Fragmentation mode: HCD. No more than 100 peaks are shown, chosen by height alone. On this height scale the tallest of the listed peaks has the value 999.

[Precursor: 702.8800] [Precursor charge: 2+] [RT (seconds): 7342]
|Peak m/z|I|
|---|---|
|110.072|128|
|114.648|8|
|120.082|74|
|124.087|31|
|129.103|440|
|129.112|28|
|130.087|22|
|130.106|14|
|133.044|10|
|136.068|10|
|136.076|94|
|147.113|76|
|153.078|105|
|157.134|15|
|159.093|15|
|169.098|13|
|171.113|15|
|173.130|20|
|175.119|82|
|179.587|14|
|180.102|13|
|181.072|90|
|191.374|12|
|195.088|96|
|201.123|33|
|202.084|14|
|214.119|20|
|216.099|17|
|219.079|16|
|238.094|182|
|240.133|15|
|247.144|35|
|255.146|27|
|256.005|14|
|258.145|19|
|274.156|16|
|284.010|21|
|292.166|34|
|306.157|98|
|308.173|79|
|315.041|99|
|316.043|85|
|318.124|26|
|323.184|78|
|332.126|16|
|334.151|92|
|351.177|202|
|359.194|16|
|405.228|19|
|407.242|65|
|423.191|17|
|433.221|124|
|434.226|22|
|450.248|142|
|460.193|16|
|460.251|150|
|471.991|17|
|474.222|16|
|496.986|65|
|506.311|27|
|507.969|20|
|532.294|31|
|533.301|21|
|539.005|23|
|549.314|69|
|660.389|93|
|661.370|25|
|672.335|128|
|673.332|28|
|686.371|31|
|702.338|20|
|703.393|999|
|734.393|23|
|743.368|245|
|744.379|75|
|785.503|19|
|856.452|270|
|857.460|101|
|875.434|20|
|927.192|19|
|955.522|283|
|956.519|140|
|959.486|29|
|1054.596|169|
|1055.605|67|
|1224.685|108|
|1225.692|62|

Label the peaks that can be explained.
- 175.119: y1
- 460.251: y4
- 672.335: y6
- 743.368: y7
- 856.452: y8
- 955.522: y9
- 1054.596: y10
- 1224.685: y12
- 181.072: b1
- 238.094: b2
- 351.177: b3
- 450.248: b4
- 549.314: b5
- 255.146: y2-17
- 153.078: a1
- 323.184: a3
- 169.098: int. AP
- 171.113: int. GL
- 110.072: Imm-H
- 129.112: Imm-R
- 673.332: y6 M+1
- 857.460: y8 M+1
- 956.519: y9 M+1
- 1055.605: y10 M+1
- 1225.692: y12 M+1

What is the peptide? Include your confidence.
[Carbamyl]-HGLVVIAPDTSPR
Estimated probability: 90%